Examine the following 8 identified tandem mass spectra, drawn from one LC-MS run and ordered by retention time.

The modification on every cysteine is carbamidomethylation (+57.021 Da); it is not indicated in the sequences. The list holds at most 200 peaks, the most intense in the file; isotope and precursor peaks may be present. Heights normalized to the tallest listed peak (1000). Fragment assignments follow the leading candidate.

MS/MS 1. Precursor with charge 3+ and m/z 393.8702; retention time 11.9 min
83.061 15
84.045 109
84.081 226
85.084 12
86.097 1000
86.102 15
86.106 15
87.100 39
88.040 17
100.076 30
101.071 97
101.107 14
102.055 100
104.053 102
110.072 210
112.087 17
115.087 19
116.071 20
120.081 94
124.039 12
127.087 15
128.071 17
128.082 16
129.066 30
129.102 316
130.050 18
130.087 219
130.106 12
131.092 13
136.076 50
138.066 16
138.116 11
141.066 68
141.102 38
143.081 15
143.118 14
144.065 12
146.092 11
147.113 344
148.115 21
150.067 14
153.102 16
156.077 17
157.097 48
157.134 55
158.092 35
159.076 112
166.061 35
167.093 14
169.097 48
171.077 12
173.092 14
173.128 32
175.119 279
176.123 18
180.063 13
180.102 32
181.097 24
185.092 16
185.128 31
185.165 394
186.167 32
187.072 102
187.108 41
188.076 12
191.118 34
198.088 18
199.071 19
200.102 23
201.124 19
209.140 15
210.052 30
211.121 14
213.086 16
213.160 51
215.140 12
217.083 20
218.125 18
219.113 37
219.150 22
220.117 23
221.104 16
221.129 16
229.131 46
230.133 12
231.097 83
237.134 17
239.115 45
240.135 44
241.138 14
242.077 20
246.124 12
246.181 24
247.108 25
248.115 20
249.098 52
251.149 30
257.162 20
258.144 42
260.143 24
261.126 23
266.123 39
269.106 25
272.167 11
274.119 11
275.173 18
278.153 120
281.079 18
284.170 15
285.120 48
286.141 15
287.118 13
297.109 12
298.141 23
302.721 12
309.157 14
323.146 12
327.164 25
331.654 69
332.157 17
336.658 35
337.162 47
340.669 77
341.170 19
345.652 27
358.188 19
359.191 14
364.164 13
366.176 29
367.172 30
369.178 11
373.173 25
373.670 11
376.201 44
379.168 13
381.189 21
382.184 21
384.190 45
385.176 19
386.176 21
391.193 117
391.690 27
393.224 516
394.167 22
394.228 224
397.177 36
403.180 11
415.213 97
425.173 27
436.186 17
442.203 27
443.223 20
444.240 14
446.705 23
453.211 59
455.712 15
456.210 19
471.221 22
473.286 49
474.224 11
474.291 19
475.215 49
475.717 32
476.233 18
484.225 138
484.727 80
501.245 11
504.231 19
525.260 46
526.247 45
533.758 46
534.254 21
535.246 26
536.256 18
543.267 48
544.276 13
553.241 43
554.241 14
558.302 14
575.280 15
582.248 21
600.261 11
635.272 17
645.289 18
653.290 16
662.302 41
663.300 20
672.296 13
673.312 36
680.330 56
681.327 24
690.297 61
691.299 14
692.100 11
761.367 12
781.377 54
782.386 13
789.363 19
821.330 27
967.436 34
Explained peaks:
y1 +K 147.113
y2 +M 278.153
y3 +H 415.213
y4 +Q 543.267
y5 +H 680.330
y5 2+ 340.669
y6 +T 781.377
y6 2+ 391.193
y7 2+ +E 455.712
y8 +G 967.436
y8 2+ 484.225
y9 2+ +V 533.758
b2 +LV 213.160
y1-H2O 129.102
y1-NH3 130.087
y2-H2O 260.143
y2-NH3 261.126
y4-H2O 525.260
y4-NH3 526.247
y6-H2O 2+ 382.184
y7-H2O 2+ 446.705
y8-H2O 2+ 475.215
a2 185.165
internal VG 157.097
internal GE-CO 159.076
internal GE 187.072
internal TH-CO 211.121
internal ET-H2O 213.086
internal TH-H2O 221.104
internal ET 231.097
internal TH 239.115
internal HQ 266.123
internal HM 269.106
internal VGE 286.141
internal THQ 367.172
internal THQH 504.231
immonium E-H2O 84.045
immonium K-NH3 84.081
immonium L/I 86.097
immonium Q 101.071
immonium K 101.107
immonium E 102.055
immonium M 104.053
immonium H 110.072
immonium K-NH3 M+1 85.084
immonium L/I M+1 87.100
y1-H2O M+1 130.106
y1-NH3 M+1 131.092
y1 M+1 148.115
a2 M+1 186.167
internal GE M+1 188.076
y5 2+ M+1 341.170
y6 2+ M+1 391.690
y8-H2O 2+ M+1 475.717
y8 2+ M+1 484.727
y6 M+1 782.386
Possible sequences:
  LVGETHQHMK (prob. 0.99)
Calculated monoisotopic mass: 1178.5866 Da | Matched intensity: 54% | Bond coverage: 9 of 9 | Taxon: Caenorhabditis elegans

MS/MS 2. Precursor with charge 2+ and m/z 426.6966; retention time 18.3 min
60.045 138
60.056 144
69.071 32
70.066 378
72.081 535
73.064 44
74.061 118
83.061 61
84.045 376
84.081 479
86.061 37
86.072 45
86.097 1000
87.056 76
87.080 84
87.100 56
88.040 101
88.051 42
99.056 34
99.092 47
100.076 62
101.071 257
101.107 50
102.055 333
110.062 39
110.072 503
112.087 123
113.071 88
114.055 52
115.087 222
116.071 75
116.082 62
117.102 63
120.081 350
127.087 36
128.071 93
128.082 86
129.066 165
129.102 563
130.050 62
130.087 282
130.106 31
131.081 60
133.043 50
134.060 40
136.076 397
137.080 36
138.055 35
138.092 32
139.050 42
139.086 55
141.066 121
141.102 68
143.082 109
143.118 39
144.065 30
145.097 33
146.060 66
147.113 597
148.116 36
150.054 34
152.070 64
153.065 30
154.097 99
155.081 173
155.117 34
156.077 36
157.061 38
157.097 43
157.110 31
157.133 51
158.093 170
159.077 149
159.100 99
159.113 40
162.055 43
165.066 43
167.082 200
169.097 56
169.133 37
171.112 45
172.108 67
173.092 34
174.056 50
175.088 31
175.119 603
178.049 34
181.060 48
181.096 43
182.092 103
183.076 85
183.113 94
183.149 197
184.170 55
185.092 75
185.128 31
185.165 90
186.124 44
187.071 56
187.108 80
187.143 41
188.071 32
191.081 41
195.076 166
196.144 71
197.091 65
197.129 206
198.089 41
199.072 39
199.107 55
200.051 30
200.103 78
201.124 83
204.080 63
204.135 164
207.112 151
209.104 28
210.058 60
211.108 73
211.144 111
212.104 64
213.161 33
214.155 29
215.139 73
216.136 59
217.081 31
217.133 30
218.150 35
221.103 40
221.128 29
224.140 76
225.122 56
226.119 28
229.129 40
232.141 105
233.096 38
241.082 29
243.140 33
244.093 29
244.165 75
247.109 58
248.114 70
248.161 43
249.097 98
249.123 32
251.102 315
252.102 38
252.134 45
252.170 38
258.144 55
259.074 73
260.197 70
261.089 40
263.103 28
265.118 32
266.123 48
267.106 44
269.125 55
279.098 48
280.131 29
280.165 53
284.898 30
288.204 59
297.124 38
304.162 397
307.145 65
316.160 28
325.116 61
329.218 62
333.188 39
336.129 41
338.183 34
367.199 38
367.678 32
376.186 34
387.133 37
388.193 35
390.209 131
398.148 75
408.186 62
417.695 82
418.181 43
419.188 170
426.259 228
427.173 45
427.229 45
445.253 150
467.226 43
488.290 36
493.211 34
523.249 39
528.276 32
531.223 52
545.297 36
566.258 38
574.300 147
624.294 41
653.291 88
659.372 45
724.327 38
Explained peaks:
y1 +R 175.119
y2 +E 304.162
y3 +D 419.188
y4 +F 566.258
y5 +S 653.291
y6 +A 724.327
b2 +QA 200.103
y1-H2O 157.110
y1-NH3 158.093
b2-H2O 182.092
b2-NH3 183.076
b3-H2O 269.125
b5-H2O 531.223
a1 101.071
a2 172.108
parent-H2O 2+ 417.695
parent-NH3 2+ 418.181
immonium S 60.045
immonium E-H2O 84.045
immonium D 88.040
immonium E 102.055
immonium R-NH3 112.087
immonium F 120.081
Possible sequences:
  QASFDER (prob. 0.90)
Calculated monoisotopic mass: 851.3773 Da | Matched intensity: 20% | Bond coverage: 6 of 6 | Taxon: Caenorhabditis elegans

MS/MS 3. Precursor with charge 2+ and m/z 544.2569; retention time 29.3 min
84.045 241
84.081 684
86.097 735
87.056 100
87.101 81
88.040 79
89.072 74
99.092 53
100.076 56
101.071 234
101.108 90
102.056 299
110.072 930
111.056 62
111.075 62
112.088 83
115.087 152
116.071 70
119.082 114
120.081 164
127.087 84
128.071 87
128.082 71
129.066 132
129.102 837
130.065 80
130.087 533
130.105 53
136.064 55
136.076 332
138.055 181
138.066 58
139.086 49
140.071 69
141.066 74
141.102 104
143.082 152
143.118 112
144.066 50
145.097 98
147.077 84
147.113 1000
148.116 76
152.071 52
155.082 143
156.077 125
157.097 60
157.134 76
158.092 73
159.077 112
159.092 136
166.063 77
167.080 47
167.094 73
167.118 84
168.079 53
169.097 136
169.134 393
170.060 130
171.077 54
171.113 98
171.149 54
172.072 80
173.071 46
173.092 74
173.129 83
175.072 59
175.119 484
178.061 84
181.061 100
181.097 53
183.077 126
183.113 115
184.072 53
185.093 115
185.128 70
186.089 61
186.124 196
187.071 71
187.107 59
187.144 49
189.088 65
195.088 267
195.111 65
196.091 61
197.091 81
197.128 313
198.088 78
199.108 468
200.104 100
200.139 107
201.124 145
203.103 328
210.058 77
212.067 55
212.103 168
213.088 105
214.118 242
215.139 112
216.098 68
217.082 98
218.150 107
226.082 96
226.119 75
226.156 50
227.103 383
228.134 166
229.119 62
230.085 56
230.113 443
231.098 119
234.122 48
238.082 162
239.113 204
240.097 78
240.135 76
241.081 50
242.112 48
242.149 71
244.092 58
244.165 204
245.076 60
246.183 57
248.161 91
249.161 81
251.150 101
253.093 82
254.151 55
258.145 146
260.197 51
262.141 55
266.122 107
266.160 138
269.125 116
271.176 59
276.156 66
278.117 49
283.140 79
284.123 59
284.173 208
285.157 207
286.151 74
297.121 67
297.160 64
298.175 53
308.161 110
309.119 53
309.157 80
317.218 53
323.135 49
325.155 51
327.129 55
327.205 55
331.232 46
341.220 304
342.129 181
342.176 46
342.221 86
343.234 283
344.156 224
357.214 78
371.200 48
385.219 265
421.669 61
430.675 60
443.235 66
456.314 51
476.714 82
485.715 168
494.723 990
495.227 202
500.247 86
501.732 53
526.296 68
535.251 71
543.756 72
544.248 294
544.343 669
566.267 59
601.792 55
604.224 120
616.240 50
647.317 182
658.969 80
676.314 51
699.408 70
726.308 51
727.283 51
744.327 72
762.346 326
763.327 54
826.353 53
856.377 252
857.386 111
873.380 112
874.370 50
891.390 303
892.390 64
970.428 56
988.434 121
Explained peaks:
y1 +K 147.113
y2 +H 284.173
y3 +T 385.219
y4 +D 500.247
y5 +F 647.317
y6 +D 762.346
y7 +E 891.390
y8 +P 988.434
y8 2+ 494.723
b2 +VP 197.128
y1-H2O 129.102
y1-NH3 130.087
y2-H2O 266.160
y4-NH3 2+ 242.112
y6-H2O 744.327
y7-H2O 873.380
y7-NH3 874.370
y8-H2O 970.428
y8-H2O 2+ 485.715
b3-H2O 308.161
a2 169.134
a3 298.175
parent-H2O 2+ 535.251
internal PED 342.129
internal PEDFD 604.224
immonium E-H2O 84.045
immonium K-NH3 84.081
immonium D 88.040
immonium K 101.108
immonium E 102.056
immonium H 110.072
immonium F 120.081
immonium H M+1 111.075
y1-H2O M+1 130.105
y1 M+1 148.116
y8 2+ M+1 495.227
y7 M+1 892.390
Possible sequences:
  VPEDFDTHK (prob. 0.99)
Calculated monoisotopic mass: 1086.4982 Da | Matched intensity: 35% | Bond coverage: 8 of 8 | Taxon: Caenorhabditis elegans

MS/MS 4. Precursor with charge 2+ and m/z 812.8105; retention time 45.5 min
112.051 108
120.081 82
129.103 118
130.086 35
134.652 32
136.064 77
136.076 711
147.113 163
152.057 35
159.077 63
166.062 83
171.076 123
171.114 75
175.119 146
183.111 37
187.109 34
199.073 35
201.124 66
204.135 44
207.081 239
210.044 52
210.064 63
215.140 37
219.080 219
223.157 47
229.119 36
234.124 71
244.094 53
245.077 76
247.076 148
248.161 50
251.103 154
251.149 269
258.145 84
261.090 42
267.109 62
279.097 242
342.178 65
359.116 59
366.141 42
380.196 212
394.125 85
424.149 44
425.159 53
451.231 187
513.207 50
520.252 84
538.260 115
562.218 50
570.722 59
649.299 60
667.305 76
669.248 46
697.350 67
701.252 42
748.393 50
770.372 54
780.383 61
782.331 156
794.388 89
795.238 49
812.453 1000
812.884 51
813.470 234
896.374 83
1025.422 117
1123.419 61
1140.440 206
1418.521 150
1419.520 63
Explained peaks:
y2 +MG 207.081
b2 +IH 251.149
b3 +E 380.196
b4 +A 451.231
b5 +S 538.260
b6 +E 667.305
b7 +D 782.331
b8 +N 896.374
b9 +E 1025.422
b9 2+ 513.207
b10 +D 1140.440
b10 2+ 570.722
b12 +YD 1418.521
b5-H2O 520.252
b6-H2O 649.299
b10-NH3 1123.419
b10-NH3 2+ 562.218
b12-NH3 2+ 701.252
a2 223.157
internal AS 159.077
internal DM-CO 219.080
internal NE 244.094
internal ED 245.077
internal DM 247.076
internal DY-CO 251.103
internal HE 267.109
internal DY 279.097
internal DYD 394.125
immonium Y 136.076
b12 M+1 1419.520
Possible sequences:
  IHEASEDNEDYDMG (prob. 0.99)
Calculated monoisotopic mass: 1623.5995 Da | Matched intensity: 53% | Bond coverage: 10 of 13 | Taxon: Caenorhabditis elegans

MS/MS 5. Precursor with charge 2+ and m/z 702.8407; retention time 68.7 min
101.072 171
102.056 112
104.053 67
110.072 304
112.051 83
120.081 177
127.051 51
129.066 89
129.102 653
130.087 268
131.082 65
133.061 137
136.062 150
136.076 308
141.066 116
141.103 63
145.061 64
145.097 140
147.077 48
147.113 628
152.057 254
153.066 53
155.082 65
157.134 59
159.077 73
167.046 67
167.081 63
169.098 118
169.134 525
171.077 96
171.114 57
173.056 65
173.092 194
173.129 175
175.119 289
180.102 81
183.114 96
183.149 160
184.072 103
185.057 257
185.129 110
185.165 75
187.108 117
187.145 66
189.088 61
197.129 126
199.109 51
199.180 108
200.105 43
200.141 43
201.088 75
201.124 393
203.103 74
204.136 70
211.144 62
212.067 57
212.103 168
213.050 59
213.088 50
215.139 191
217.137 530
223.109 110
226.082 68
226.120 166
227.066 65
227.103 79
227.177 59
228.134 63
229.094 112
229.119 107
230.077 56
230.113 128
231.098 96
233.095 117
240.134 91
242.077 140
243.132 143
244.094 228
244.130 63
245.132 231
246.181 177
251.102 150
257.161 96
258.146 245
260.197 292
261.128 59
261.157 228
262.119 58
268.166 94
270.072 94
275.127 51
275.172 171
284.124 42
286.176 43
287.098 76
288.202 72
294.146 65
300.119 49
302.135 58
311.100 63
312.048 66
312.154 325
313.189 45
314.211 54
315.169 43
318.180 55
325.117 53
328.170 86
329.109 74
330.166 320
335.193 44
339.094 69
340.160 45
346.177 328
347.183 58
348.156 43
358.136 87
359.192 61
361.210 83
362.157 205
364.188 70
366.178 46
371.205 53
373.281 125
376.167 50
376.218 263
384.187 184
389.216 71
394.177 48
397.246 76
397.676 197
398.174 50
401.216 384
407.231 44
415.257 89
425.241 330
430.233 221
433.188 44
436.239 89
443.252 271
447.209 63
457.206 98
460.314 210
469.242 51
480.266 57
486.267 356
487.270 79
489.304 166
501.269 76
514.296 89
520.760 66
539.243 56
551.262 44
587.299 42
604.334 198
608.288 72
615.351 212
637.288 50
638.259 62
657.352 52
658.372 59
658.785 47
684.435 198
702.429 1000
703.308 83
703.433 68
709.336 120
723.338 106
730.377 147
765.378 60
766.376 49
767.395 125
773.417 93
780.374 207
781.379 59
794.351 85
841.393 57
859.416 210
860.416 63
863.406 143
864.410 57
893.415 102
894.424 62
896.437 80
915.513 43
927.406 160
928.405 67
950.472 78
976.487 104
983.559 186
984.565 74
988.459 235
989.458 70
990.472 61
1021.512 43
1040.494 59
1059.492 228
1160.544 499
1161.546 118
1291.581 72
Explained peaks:
y1 +R 175.119
y3 +PE 401.216
y4 +L 514.296
y5 +T 615.351
y6 +D 730.377
y7 +E 859.416
y8 +E 988.459
y9 +A 1059.492
y10 +T 1160.544
y11 +M 1291.581
b2 +IM 245.132
b3 +T 346.177
y3-NH3 384.187
y7-H2O 841.393
y11-H2O 2+ 637.288
b3-H2O 328.170
a2 217.137
a3 318.180
immonium E 102.056
immonium M 104.053
b3 M+1 347.183
y7 M+1 860.416
y8 M+1 989.458
y10 M+1 1161.546
Possible sequences:
  IMTAEEDTLPER (prob. 0.99)
Calculated monoisotopic mass: 1403.6602 Da | Matched intensity: 17% | Bond coverage: 10 of 11 | Taxon: Caenorhabditis elegans

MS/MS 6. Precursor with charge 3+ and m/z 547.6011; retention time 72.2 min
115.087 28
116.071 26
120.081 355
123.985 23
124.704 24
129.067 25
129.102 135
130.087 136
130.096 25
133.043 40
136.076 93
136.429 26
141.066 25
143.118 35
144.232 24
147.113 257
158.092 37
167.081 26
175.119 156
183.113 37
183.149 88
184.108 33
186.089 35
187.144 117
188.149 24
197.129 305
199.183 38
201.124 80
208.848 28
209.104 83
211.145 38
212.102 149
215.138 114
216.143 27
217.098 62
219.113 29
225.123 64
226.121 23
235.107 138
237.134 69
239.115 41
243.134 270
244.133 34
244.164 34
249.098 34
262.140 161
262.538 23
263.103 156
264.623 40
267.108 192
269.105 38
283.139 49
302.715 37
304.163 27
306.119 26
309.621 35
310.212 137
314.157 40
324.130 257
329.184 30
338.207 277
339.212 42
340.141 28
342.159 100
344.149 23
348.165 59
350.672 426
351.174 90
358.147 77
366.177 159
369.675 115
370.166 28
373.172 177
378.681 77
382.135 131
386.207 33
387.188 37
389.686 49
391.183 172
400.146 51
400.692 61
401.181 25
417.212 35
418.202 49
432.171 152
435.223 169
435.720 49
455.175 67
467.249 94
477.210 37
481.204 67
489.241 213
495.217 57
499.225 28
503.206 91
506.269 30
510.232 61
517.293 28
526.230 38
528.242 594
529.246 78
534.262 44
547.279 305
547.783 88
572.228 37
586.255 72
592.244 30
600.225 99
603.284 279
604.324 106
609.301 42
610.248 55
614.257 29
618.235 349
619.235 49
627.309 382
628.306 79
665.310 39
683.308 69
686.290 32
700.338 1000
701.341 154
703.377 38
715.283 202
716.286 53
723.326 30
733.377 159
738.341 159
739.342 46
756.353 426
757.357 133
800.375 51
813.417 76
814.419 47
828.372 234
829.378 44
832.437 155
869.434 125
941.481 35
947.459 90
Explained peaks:
y1 +R 175.119
y2 +E 304.163
y3 +N 418.202
y4 +A 489.241
y5 +N 603.284
y6 +P 700.338
y6 2+ 350.672
y7 +L 813.417
b3 +YMH 432.171
b4 +A 503.206
b5 +D 618.235
b5 2+ 309.621
b6 +P 715.283
b6 2+ 358.147
b7 +I 828.372
y1-NH3 158.092
y3-NH3 401.181
y5-NH3 586.255
y6-NH3 683.308
y6-NH3 2+ 342.159
b5-H2O 600.225
a7 800.375
internal PNA 283.139
internal HAD 324.130
immonium Y 136.076
y6 2+ M+1 351.174
b5 M+1 619.235
y6 M+1 701.341
b6 M+1 716.286
y7 M+1 814.419
b7 M+1 829.378
Possible sequences:
  YMHADPILPNANER (prob. 0.99)
Calculated monoisotopic mass: 1639.7777 Da | Matched intensity: 32% | Bond coverage: 11 of 13 | Taxon: Caenorhabditis elegans

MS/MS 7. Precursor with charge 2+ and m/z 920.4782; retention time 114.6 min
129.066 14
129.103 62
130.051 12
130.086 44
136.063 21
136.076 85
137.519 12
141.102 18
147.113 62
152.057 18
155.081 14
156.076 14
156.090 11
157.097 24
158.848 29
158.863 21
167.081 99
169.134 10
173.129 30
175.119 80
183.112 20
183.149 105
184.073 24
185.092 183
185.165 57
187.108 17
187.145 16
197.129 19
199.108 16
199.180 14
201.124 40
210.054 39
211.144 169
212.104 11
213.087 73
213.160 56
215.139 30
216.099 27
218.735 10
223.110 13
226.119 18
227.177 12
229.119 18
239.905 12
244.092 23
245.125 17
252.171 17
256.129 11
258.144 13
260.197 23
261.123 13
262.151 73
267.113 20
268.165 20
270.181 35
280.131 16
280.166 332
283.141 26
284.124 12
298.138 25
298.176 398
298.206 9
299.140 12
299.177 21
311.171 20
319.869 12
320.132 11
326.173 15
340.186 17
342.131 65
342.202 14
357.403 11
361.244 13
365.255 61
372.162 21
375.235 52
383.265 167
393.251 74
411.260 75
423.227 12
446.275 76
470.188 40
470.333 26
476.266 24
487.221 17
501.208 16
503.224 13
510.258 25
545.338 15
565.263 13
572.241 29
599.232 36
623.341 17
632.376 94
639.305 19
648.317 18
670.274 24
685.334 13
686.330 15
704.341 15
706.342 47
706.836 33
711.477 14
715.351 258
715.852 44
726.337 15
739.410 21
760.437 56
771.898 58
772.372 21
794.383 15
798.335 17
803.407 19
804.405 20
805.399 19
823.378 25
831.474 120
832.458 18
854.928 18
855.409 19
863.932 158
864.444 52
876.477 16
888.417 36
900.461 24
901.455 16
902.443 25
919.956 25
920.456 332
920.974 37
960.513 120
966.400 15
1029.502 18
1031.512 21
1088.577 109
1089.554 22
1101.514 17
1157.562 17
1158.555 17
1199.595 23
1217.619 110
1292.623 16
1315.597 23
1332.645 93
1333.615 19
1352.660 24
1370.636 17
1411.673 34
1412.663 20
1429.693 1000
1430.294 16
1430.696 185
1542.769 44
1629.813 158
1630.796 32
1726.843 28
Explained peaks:
y1 +R 175.119
y2 +S 262.151
y3 +L 375.235
y4 +A 446.275
y5 +V 545.338
y6 +S 632.376
y7 +Q 760.437
y8 +A 831.474
y9 +E 960.513
y10 +Q 1088.577
y11 +E 1217.619
y12 +D 1332.645
y13 +P 1429.693
y13 2+ 715.351
y14 +L 1542.769
y14 2+ 771.898
y15 +S 1629.813
y16 +P 1726.843
y16 2+ 863.932
b2 +IP 211.144
b3 +S 298.176
b4 +L 411.260
b6 +PD 623.341
y2-NH3 245.125
y11-H2O 1199.595
y12-NH3 1315.597
y13-H2O 1411.673
y13-H2O 2+ 706.342
y16-H2O 2+ 854.928
y16-NH3 2+ 855.409
b3-H2O 280.166
b4-H2O 393.251
a2 183.149
a3 270.181
a4 383.265
internal PS-CO 157.097
internal PS-H2O 167.081
internal SL-CO 173.129
internal SL-H2O 183.112
internal PS 185.092
internal SV 187.108
internal SL 201.124
internal PD 213.087
internal QS 216.099
internal SVA 258.144
internal LPD 326.173
internal PDE 342.131
internal PDEQ 470.188
internal PSLPD 510.258
internal PDEQE 599.232
internal PSLPDE 639.305
internal PDEQEA 670.274
b3 M+1 299.177
y13 2+ M+1 715.852
y13 M+1 1430.696
Possible sequences:
  IPSLPDEQEAQSVALSR (prob. 0.99)
Calculated monoisotopic mass: 1838.9374 Da | Matched intensity: 68% | Bond coverage: 16 of 16 | Taxon: Caenorhabditis elegans

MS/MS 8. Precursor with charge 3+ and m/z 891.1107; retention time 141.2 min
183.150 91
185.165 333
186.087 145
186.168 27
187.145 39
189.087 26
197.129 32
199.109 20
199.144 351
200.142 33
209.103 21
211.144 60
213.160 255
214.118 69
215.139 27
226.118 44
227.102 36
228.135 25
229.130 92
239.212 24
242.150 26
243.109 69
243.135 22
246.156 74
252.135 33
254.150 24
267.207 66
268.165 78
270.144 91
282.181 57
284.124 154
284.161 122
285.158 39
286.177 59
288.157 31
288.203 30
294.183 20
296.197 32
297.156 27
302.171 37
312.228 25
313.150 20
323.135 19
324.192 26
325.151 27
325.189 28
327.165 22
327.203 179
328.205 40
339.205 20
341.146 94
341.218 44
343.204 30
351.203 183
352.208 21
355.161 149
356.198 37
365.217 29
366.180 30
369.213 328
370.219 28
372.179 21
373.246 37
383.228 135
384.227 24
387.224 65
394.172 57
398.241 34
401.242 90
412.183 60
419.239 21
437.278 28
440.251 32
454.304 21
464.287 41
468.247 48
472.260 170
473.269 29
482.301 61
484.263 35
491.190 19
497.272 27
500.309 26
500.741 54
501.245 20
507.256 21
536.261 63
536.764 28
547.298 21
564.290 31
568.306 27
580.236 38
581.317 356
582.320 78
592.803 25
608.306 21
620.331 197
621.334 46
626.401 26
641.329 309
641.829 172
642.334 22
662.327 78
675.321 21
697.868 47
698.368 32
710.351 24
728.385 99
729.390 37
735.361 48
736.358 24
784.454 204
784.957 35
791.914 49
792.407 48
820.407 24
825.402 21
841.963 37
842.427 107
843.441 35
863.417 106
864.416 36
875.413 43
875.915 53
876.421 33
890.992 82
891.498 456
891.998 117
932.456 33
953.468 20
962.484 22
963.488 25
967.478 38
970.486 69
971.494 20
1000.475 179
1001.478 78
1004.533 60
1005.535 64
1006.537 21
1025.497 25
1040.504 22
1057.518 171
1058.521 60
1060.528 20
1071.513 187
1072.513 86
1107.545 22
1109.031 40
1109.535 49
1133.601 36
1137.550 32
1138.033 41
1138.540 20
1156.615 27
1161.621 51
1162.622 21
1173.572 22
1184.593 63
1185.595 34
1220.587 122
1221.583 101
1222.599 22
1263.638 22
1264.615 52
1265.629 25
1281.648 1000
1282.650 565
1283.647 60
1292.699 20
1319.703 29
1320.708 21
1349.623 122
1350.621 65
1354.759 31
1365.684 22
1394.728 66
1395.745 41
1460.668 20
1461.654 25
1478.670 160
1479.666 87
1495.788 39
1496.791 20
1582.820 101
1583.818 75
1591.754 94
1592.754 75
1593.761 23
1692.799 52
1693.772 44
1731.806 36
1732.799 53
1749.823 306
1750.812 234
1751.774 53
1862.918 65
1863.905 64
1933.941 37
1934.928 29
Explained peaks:
y2 +AR 246.156
y4 +TH 484.263
y5 +P 581.317
y6 +F 728.385
y7 +N 842.427
y8 +Q 970.486
y9 +S 1057.518
y10 +Y 1220.587
y11 +E 1349.623
y11 2+ 675.321
y12 +E 1478.670
y13 +L 1591.754
y14 +T 1692.799
y15 +G 1749.823
y15 2+ 875.413
y16 +I 1862.918
y17 +A 1933.941
y17 2+ 967.478
y20 2+ +PAD 1109.031
y21 2+ +G 1137.550
b2 +IV 213.160
b3 +N 327.203
b4 +A 398.241
y2-NH3 229.130
y5-NH3 564.290
y7-NH3 825.402
y8-NH3 953.468
y12-H2O 1460.668
y12-NH3 1461.654
y15-H2O 1731.806
y15-NH3 1732.799
a2 185.165
internal AGP 226.118
internal AIG 242.150
internal NAG 243.109
internal PAD 284.124
internal VNA 285.158
internal AGPA 297.156
internal GPAD 341.146
internal PADA 355.161
internal LEE 372.179
internal PADAI 468.247
a2 M+1 186.168
b3 M+1 328.205
y5 M+1 582.320
y6 M+1 729.390
y15 2+ M+1 875.915
y15 2+ M+2 876.421
y8 M+1 971.494
y9 M+1 1058.521
y20 2+ M+1 1109.535
y10 M+1 1221.583
y11 M+1 1350.621
y12 M+1 1479.666
y13 M+1 1592.754
y13 M+2 1593.761
y15 M+1 1750.812
y17 M+1 1934.928
Possible sequences:
  IVNAGPADAIGTLEEYSQNFPTHAR (prob. 0.99)
Calculated monoisotopic mass: 2670.3038 Da | Matched intensity: 33% | Bond coverage: 19 of 24 | Taxon: Caenorhabditis elegans

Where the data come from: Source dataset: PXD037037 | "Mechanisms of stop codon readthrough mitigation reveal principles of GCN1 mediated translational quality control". Species in the dataset: Caenorhabditis elegans and Homo sapiens. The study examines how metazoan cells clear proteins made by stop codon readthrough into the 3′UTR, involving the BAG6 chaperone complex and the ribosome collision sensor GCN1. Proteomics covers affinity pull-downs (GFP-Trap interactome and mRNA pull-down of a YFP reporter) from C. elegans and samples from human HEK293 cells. Digested with trypsin. Instrument: Q Exactive HF, HCD.